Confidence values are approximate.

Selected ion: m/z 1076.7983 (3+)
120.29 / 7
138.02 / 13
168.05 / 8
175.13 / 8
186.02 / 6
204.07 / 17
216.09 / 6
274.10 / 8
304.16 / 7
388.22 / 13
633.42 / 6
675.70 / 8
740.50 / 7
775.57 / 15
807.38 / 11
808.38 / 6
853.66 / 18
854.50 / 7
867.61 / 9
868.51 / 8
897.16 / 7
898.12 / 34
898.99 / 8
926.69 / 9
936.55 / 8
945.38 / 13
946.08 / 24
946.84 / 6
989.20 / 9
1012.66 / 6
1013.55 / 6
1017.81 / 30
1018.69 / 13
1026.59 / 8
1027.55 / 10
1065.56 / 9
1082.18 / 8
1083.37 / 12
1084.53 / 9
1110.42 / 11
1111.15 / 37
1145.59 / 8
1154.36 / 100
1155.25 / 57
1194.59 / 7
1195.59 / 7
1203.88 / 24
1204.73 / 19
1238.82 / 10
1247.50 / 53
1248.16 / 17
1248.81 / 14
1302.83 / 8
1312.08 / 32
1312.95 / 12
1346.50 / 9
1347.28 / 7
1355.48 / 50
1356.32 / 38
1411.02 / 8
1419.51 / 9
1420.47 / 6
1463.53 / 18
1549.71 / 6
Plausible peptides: none found
Precursor neutral mass: 3227.373 Da

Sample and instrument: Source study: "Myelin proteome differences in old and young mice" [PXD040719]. Sample: Mus musculus. Sample conditions: strain: C57BL/6J; material: sciatic nerve myelin fraction (pooled nerves); extract: myelin isolated by sucrose gradient ultracentrifugation. Proteins were proteolysed with trypsin. The instrument was Orbitrap Fusion Lumos, and the fragmentation method was HCD. Fragments were measured at unit resolution, so match them within 0.5 m/z.